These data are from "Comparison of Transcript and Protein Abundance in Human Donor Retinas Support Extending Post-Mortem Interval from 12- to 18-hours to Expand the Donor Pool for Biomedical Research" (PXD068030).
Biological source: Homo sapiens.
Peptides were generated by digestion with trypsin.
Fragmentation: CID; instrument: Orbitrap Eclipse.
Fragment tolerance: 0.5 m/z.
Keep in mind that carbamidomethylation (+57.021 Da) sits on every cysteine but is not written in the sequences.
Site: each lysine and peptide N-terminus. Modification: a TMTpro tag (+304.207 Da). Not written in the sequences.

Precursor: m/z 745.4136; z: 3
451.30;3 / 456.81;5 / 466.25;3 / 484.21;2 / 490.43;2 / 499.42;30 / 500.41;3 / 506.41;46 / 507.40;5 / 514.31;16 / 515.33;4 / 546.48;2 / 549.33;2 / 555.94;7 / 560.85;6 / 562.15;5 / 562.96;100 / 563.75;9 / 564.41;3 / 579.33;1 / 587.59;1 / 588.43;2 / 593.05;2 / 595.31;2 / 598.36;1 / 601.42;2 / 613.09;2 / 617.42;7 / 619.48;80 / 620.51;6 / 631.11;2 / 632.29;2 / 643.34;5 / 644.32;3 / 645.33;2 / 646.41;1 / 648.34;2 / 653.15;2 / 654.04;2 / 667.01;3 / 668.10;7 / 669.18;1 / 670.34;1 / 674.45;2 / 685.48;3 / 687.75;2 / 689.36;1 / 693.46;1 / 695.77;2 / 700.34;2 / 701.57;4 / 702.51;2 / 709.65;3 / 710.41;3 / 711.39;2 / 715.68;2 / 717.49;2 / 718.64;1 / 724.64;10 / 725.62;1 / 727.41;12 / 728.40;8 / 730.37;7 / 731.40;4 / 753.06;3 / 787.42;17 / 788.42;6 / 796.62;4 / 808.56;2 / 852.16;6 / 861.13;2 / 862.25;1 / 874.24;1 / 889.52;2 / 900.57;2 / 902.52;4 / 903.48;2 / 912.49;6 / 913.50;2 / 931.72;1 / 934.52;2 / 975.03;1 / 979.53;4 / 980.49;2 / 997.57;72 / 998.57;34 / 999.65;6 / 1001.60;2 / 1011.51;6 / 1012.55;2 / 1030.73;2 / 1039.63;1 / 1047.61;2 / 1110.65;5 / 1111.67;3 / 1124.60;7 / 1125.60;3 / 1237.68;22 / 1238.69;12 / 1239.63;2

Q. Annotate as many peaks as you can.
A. {"b(7)++": 562.96, "b(8)++": 619.48, "y(9)": 997.57, "b(6)++": 506.41, "y(9) M+1": 998.57, "y(9)++": 499.42, "b(8)": 1237.68, "y(7)": 787.42, "y(4)": 514.31, "b(8) M+1": 1238.69, "b(10)++": 724.64, "y(10)++": 555.94, "b(7)": 1124.60, "y(6)": 730.37, "y(7) M+1": 788.42, "b(5)": 912.49, "b(6)": 1011.51, "y(5)": 643.34, "y(10)": 1110.65, "y(4) M+1": 515.33, "y(6) M+1": 731.40, "y(10) M+1": 1111.67, "b(7) M+1": 1125.60, "y(5) M+1": 644.32, "b(6) M+1": 1012.55, "b(5) M+1": 913.50}

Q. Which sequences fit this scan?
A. DSYIEVLLPLGSEPELR
Reliability: 0.99

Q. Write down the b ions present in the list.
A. b5, b6, b7, b8 and b10.

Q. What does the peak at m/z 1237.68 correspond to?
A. m/z 1237.68 is labelled b(8), which refers to the first 8 residues (DSYIEVLL), charge 1+.

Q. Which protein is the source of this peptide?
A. Acyl-coenzyme A thioesterase 9, mitochondrial (ACOT9, Q9Y305), residues 85 to 101.